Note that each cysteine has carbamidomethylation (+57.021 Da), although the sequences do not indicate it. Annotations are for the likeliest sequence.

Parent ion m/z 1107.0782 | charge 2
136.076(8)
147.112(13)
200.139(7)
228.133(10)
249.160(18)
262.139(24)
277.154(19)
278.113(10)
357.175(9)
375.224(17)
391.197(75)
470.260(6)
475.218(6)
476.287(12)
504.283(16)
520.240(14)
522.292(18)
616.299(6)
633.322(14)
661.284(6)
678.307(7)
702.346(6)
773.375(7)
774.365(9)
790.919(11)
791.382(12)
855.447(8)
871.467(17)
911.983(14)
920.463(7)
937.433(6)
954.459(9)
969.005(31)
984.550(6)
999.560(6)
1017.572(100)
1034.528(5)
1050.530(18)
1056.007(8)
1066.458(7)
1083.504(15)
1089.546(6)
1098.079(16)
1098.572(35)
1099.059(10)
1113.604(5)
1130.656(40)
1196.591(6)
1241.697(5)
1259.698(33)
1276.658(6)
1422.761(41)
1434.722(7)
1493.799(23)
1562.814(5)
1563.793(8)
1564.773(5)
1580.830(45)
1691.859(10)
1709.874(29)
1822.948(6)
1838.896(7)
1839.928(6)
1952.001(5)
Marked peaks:
y(8) 1017.572
b(3) 391.197
y(13) 1580.830
y(11) 1422.761
y(9) 1130.656
p-NH3^2 1098.572
y(10) 1259.698
y(16)^2 969.005
y(14) 1709.874
y(2) 262.139
y(12) 1493.799
b(2) 277.154
y(17)^2 1050.530
a(2) 249.160
y(4) 522.292
y(3) 375.224
p-H2O^2 1098.079
b(4) 504.283
b(9) 1083.504
y(15)^2 911.983
internal YNLE 520.240
b(5) 633.322
y(1) 147.112
a(4) 476.287
y(13)^2 790.919
b(14) 1691.859
internal YN 278.113
internal NL 228.133
b(7)-NH3 774.365
internal NLE 357.175
b(8) 954.459
imm(Y) 136.076
y(14)^2 855.447
y(13)-NH3 1563.793
b(7)-H2O 773.375
internal NL-CO 200.139
b(10) 1196.591
b(5)-NH3 616.299
b(8)-NH3 937.433
y(8)-H2O 999.560
y(15) 1822.948
b(6)-H2O 702.346
b(16) 1952.001
y(13)-H2O 1562.814
y(10)-H2O 1241.697
Proposed peptide: IYNLESAYELPERIFLDK
Assignment confidence: very strong, 99%
Calculated monoisotopic mass: 2212.1416 Da
Explained intensity: 86%
Backbone bonds with an ion: 14 of 17
Neutral mass: 2212.142 Da
Order taken from the database: P11-I14

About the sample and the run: Experimental condition: run type: standard. The experiment used HCD for fragmentation. Source: synthetic peptides.